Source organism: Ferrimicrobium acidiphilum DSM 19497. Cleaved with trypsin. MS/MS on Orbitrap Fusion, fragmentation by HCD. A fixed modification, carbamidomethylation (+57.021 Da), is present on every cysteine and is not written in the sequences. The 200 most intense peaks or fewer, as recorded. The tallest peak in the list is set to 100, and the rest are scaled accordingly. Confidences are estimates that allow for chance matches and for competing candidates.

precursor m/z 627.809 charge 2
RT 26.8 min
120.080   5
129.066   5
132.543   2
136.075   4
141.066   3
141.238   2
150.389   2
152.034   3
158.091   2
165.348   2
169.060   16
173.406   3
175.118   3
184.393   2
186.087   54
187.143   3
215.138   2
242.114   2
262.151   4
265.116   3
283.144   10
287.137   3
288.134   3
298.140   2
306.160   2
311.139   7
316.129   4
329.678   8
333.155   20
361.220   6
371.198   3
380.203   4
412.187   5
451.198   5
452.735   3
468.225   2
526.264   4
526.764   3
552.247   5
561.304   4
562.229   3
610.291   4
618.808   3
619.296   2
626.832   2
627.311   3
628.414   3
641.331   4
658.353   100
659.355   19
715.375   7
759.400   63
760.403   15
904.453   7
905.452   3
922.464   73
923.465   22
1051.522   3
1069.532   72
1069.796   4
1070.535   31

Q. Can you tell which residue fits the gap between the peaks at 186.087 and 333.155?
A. The step is 147.068; phenylalanine (F) has residue mass 147.068 and matches it.

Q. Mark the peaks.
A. y1 +R 175.118 | y2 +S 262.151 | y3 +V 361.220 | y5 +AE 561.304 | y6 +P 658.353 | y6 2+ 329.678 | y7 +T 759.400 | y7 2+ 380.203 | y8 +Y 922.464 | y9 +F 1069.532 | b2 +GQ 186.087 | b3 +F 333.155 | y6-NH3 641.331 | y7-H2O 2+ 371.198 | y8-H2O 904.453 | y8-H2O 2+ 452.735 | y9-H2O 1051.522 | y9-H2O 2+ 526.264 | b2-NH3 169.060 | b3-NH3 316.129 | a2 158.091 | precursor-H2O 2+ 618.808 | precursor-NH3 2+ 619.296 | internal YT 265.116 | internal FY-CO 283.144 | internal PAE 298.140 | internal FY 311.139 | internal FYT 412.187 | Imm-F 120.080 | Imm-Y 136.075 | y9-H2O 2+ M+1 526.764 | y6 M+1 659.355 | y7 M+1 760.403 | y8-H2O M+1 905.452 | y8 M+1 923.465 | y9 M+1 1070.535

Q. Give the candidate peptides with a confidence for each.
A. GQFYTPAEVSR
Match probability: 0.99